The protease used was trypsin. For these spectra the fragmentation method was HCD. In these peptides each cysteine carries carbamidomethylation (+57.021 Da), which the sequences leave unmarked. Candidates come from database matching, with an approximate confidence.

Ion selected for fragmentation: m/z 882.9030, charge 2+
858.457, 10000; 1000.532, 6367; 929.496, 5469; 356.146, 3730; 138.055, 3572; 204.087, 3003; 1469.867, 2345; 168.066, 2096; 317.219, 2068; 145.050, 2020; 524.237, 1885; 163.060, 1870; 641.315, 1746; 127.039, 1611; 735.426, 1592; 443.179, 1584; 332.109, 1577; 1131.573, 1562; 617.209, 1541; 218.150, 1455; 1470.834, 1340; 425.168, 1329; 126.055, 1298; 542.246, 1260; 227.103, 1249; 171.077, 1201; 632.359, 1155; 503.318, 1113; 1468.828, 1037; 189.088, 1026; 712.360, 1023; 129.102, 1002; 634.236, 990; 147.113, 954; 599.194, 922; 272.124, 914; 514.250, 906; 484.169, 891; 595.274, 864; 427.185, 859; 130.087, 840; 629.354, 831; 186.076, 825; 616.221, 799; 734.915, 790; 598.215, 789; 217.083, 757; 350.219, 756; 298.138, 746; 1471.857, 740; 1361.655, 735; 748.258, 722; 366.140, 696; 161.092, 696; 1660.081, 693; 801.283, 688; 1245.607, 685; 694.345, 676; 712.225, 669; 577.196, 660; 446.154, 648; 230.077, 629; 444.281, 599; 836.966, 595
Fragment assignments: 147.11 -> y1+ +K, 218.15 -> y2+ +A, 317.22 -> y3+ +V, 503.32 -> y5+ +SV, 632.36 -> y6+ +E, 858.46 -> y8+ +PE, 929.50 -> y9+ +A, 1000.53 -> y10+ +A, 1131.57 -> y11+ +M, 1245.61 -> y12+ +N, 189.09 -> b2+ +ST, 634.24 -> b6+, 129.10 -> y1-H2O+, 130.09 -> y1-NH3+, 171.08 -> b2-H2O+, 272.12 -> b3-H2O+, 616.22 -> b6-H2O+, 617.21 -> b6-NH3+, 161.09 -> a2+, 217.08 -> internal-TD, 227.10 -> internal-PE, 230.08 -> internal-DN, 298.14 -> internal-APE, 332.11 -> internal-TDD, 356.15 -> internal-PEE, 427.19 -> internal-APEE, 443.18 -> internal-PEES, 446.15 -> internal-TDDN, 542.25 -> internal-PEESV, 641.32 -> internal-PEESVV
ID: STTDDNMAAPEESVVAK
Certainty: near certain, 99%
Monoisotopic mass: 1763.7884 Da
Precursor error: +1.7 ppm
Share of listed intensity explained: 57%
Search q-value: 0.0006
Order not shown by the fragments: S1-T2, T3-D5, P10-E11, S13-V14